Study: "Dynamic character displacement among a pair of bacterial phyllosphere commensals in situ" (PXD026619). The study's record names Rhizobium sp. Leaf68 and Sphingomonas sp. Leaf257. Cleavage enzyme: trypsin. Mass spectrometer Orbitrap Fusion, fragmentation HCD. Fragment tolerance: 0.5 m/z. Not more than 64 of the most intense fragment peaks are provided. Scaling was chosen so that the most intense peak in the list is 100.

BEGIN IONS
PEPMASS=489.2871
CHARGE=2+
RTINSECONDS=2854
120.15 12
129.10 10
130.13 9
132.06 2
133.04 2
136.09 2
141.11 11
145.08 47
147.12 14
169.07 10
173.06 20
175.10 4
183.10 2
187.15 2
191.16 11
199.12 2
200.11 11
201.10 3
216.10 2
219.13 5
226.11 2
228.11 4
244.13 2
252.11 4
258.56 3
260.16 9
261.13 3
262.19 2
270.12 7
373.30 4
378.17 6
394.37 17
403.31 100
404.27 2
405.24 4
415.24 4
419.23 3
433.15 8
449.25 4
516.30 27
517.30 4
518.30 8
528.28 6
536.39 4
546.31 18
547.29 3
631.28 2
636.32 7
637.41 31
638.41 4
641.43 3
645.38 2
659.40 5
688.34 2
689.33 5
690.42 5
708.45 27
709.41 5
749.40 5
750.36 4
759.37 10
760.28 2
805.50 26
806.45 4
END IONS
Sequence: TAPATYLIK (99%)
Molecular formula: C46H76N10O13
Theoretical neutral mass: 976.5593 Da
Intensity explained: 58%
Cleavages seen: 7 of 8
Source protein: Large ribosomal subunit protein uL11 (rplK, A0A147IZ10)
Observed mass: 976.560 Da
Residues the ladder does not order: T1-A2
What each peak is: 129.10: y1-H2O; 136.09: immonium Y; 145.08: a2; 147.12: y1; 173.06: b2; 252.11: b3-H2O; 260.16: y2; 270.12: b3; 373.30: y3; 394.37: y7-H2O++; 403.31: y7++; 518.30: y4-H2O; 536.39: y4; 637.41: y5; 638.41: y5 iso1; 708.45: y6; 709.41: y6 iso1; 805.50: y7; 806.45: y7 iso1